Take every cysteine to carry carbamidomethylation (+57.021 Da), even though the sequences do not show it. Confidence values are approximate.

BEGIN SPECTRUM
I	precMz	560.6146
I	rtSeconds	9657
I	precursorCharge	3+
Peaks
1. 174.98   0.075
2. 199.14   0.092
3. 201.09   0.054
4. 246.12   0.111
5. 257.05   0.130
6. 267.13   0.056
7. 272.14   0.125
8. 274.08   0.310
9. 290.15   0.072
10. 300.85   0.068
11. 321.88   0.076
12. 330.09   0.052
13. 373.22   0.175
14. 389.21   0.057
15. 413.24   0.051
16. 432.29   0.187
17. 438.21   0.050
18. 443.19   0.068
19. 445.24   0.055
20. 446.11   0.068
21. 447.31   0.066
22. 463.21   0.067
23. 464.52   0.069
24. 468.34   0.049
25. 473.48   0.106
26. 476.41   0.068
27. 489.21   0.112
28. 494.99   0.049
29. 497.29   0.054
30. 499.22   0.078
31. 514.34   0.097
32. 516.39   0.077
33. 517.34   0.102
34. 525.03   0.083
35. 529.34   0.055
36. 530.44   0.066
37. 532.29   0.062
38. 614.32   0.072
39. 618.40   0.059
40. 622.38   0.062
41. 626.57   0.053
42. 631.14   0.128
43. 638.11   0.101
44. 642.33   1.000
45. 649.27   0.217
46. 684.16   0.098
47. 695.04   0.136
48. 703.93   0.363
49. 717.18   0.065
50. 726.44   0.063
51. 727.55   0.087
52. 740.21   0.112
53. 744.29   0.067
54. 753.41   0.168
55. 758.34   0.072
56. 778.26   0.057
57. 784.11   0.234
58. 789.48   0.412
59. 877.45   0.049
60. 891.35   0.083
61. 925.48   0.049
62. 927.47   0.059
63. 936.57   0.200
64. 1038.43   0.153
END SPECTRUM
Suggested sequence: ICMTTHFFPLWAR
ID confidence: very strong
Calculated mass: 1678.8112 Da
Bonds covered: 8 of 12
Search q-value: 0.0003
Neutral mass: 1678.822 Da
Order not fixed by the main ion series: M3-H6, P9-L10
Assignments:
y2 246.12
b2 274.08
y3 432.29
b7^2+ 446.11
b4-NH3 489.21
y5 642.33
y11-H2O^2+ 695.04
y11^2+ 703.93
b6 744.29
b12^2+ 753.41
y12^2+ 784.11
y6 789.48
b7 891.35
y7 936.57
b8 1038.43

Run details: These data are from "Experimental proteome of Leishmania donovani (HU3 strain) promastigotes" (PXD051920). The sample was obtained from Leishmania donovani. For digestion, trypsin was used. The instrument was LTQ Orbitrap Velos. MS2 resolution: low (0.5 m/z tolerance).